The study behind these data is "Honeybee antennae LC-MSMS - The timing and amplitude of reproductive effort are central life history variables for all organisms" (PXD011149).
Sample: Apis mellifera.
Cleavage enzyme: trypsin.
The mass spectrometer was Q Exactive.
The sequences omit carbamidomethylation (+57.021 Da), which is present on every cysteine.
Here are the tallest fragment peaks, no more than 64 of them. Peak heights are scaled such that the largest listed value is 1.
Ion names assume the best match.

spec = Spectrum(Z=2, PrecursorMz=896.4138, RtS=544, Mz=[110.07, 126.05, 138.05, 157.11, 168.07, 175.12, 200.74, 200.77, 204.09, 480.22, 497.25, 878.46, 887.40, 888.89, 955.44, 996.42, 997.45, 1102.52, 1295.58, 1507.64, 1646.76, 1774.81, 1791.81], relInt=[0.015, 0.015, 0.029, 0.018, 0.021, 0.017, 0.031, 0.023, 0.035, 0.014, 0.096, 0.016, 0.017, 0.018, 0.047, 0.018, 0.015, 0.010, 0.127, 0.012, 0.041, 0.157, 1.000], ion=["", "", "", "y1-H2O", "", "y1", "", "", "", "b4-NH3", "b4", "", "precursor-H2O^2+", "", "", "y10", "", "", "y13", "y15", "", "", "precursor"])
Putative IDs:
1) RQPDGLESNNSSGTSSR	0.90
Mods: none | Monoisotopic mass: 1790.8143 Da | Bond coverage: 4 of 16